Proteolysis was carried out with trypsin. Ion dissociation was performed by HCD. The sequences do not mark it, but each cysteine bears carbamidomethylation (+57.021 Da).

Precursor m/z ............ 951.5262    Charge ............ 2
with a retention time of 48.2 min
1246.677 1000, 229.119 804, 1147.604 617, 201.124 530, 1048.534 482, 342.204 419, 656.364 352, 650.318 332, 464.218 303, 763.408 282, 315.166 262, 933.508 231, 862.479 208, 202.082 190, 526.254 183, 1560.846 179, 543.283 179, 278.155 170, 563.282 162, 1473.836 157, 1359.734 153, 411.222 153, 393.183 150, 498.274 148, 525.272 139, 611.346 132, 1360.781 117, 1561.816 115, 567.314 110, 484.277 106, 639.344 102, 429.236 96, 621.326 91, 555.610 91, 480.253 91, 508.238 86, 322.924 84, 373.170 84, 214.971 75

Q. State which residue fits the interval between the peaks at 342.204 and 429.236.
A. The spacing of 87.032 matches serine (S), whose residue mass is 87.032.

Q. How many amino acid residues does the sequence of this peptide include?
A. Residue count: 18.

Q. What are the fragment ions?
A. y12 1246.68 | b2 229.12 | y11 1147.60 | a2 201.12 | y10 1048.53 | b3 342.20 | b6 656.36 | y6 650.32 | y4 464.22 | y7 763.41 | internal LSN 315.17 | y9 933.51 | y8 862.48 | internal SN 202.08 | b5-NH3 526.25 | y15 1560.85 | b5 543.28 | y2 278.16 | y5 563.28 | y13 1359.73 | b4-H2O 411.22 | y3 393.18 | b5-H2O 525.27 | b6-NH3 639.34 | b4 429.24 | internal SVAD 373.17

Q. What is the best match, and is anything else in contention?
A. DLLSNIVVDAVLSVADMK
Match confidence: very likely

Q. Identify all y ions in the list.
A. y2, y3, y4, y5, y6, y7, y8, y9, y10, y11, y12, y13 and y15.